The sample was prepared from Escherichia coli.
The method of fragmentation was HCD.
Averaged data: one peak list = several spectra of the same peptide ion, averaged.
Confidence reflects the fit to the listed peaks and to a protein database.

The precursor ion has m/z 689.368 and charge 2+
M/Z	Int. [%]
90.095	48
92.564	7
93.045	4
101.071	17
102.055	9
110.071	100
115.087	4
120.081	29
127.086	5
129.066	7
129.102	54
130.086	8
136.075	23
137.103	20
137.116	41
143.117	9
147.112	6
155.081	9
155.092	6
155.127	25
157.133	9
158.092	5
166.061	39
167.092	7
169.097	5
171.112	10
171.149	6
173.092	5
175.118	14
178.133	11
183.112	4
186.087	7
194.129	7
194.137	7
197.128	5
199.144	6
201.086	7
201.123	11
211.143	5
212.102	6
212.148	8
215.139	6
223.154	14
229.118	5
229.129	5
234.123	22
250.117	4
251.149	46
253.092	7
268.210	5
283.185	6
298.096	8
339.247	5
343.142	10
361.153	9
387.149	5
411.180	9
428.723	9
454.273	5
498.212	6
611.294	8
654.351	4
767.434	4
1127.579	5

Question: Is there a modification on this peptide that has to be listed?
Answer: Yes, list carbamidomethylation on C3 and a heavy SILAC label on K12.

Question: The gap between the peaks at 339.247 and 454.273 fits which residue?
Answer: gap=115.026; residue=aspartate (D); residue mass=115.027

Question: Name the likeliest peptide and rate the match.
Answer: {"IHC[+57.0215]SILAEDAIK[+8.0142]": "firm, 99%"}

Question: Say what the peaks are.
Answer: 102.06 immonium E, 110.07 immonium H, 137.12 y1-H2O, 155.13 y1, 223.15 a2, 251.15 b2, 268.21 y2, 339.25 y3, 343.14 internal-C[+57.0215]SI-H2O, 361.15 internal-C[+57.0215]SI, 387.15 internal-AEDA, 411.18 b3, 454.27 y4, 498.21 b4, 611.29 b5, 654.35 y6, 767.43 y7, 1127.58 y10

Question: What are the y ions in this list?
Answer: y1, y2, y3, y4, y6, y7 and y10.

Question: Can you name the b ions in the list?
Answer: b2, b3, b4 and b5.

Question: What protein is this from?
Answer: Iron-sulfur cluster assembly scaffold protein IscU (iscU, P0ACD4), residues 104 to 115.

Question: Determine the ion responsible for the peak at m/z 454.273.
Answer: The peak at m/z 454.273 belongs to y4, i.e. the last 4 residues (DAIK), charge 1+.